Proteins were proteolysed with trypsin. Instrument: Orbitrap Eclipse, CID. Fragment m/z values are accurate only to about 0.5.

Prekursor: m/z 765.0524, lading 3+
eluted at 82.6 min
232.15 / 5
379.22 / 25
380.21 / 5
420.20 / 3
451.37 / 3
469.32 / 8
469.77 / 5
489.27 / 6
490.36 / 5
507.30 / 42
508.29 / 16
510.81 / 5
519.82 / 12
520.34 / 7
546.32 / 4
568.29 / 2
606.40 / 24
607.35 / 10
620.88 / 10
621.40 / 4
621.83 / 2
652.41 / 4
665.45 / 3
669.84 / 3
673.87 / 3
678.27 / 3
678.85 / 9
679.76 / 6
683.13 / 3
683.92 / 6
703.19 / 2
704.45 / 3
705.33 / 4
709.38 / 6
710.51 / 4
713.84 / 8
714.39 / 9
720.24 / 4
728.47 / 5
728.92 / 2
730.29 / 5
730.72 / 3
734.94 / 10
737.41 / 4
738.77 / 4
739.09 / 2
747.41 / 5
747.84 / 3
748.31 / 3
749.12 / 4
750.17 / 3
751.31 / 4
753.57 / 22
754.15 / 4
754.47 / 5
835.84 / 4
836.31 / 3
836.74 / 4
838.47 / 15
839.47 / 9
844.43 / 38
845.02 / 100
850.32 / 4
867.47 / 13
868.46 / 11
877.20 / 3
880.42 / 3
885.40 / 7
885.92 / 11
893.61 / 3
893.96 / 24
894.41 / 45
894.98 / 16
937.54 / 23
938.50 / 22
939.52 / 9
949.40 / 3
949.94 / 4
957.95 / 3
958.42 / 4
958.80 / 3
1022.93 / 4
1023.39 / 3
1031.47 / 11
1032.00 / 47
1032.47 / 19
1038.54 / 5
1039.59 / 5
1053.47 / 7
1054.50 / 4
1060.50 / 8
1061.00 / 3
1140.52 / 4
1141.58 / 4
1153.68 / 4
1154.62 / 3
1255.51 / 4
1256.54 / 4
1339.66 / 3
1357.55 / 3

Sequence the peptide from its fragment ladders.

Precursor at m/z 765.0524 and 3+, hence neutral mass 2292.135 Da.

The y-ion series, read from the C-terminus, with a start of 19.018 (water plus a proton):
y2 232.15: +213.13 = a gap consistent with G + R, or N + V
y3 379.22: +147.07 = F
y4 507.30: +128.08 = Q
y5 606.40: +99.10 = V
y6 753.57: +147.17 = F
y7 867.47: +113.90 = N
y8 938.50: +71.03 = A
y9 1053.47: +114.97 = D
y10 1140.52: +87.05 = S
y11 1255.51: +114.99 = D
The last y ion falls 1037.63 short of MH+, which corresponds to residues left unassigned

Reading the b ions from the N-terminus, with a proton (1.007) as the start:
b(n) 546.32: +545.31 = a gap consistent with L/I + Q, after taking off the terminal +304.21
b(n) 709.38: +163.06 = Y
b(n) 838.47: +129.09 = E
b(n) 937.54: +99.07 = V
b(n) 1038.54: +101.00 = T
b(n) 1153.68: +115.14 = D

Partial sequence: (545.31 Da)YEVTDSDANFVQF(213.13 Da).

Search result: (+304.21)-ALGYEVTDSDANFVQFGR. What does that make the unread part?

The gap of 545.31 is (+304.21)-ALG, calculated 545.350.
The gap of 213.13 is GR, calculated 213.123.
Total: 2292.135 Da calculated, 2292.135 Da from the precursor.

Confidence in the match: 99%
Peak labels: 1032.00: b16^2 | 507.30: y4 | 844.43: b13^2 | 379.22: y3 | 893.96: b14^2 or y16-H2O^2 | 606.40: y5 | 937.54: b6 | 753.57: y6 | 938.50: y8 | 508.29: y4 13C | 838.47: b5 | 867.47: y7 | 519.82: b7^2 | 620.88: b9^2 | 607.35: y5 13C | 939.52: y8 13C | 839.47: b5 13C | 713.84: b11^2 | 1060.50: b17^2 | 1053.47: y9 | 709.38: b4 | 1038.54: b7 | 728.47: y13^2 | 232.15: y2 | 380.21: y3 13C | 1140.52: y10 | 1255.51: y11 | 1256.54: y11 13C | 546.32: b3 | 1054.50: y9 13C | 1153.68: b8 | 1141.58: y10 13C | 1154.62: b8 13C | 957.95: b15^2